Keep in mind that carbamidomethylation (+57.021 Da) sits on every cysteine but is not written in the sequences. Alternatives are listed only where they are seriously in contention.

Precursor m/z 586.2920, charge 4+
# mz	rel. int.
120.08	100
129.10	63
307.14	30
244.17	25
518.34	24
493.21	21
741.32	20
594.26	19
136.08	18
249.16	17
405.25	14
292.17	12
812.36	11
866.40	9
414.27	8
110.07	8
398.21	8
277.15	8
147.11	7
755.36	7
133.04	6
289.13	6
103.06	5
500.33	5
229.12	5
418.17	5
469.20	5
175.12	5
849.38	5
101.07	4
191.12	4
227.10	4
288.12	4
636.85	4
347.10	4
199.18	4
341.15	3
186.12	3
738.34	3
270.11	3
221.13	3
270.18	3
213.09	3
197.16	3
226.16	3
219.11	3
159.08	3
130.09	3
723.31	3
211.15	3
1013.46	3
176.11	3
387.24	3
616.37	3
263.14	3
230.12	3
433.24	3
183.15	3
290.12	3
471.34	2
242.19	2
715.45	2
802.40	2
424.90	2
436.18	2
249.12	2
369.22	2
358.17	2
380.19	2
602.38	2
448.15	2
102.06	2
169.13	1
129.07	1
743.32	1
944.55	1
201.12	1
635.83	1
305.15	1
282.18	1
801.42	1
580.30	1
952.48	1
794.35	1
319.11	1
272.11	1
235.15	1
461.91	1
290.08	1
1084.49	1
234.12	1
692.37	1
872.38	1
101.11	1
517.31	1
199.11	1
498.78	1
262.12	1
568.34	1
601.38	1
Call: IYKIPDGKPENQFAFTGECK
Assignment confidence: 99%
Modifications: only the fixed ones
Formula: C106H160N26O32S
Precursor mass error: -1.0 ppm
Share of listed intensity explained: 76%
Bonds covered: 11 of 19
From protein: Inorganic pyrophosphatase (ipp-1, Q6MVH7)
Measured neutral mass: 2341.139 Da
Fragment matches: imm F (120.08), y1-H2O (129.10), y2 (307.14), b4 (518.34), y4 (493.21), y6 (741.32), y5 (594.26), imm Y (136.08), a2 (249.16), b3 (405.25), int YK (292.17), y7 (812.36), int PDGK (398.21), b2 (277.15), y1 (147.11), imm C(cam) (133.04), y2-H2O (289.13), b4-H2O (500.33), y3-H2O (418.17), int PENQ (469.20), imm Q (101.07), int FA-CO (191.12), int PE (227.10), int TGE (288.12), int GEC (347.10), int PEN (341.15), int GK (186.12), int PDG (270.11), int FT-CO (221.13), int PD (213.09), int KP (226.16), int FA (219.11), int TG (159.08), y1-NH3 (130.09), y6-H2O (723.31), int IP (211.15), b3-H2O (387.24), int IP-CO (183.15), y2-NH3 (290.12), int KI (242.19), y3 (436.18), int FT (249.12), int TGEC (448.15), imm E (102.06), b14^2 (801.42), y7-H2O (794.35), b12^3 (461.91), int EC (290.08), b12^2 (692.37), imm K (101.11), int PE-CO (199.11)

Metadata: Sampled organism(s): Neurospora crassa. Recorded for this sample: strain: FGSC 2489; genotype: wild type; medium: Vogel's salts, pre-grown on 2% sucrose; treatment: D-xylose; dose: 2 mM; time: 2 minute. Proteins were proteolysed with trypsin. The measurements were made on Q Exactive.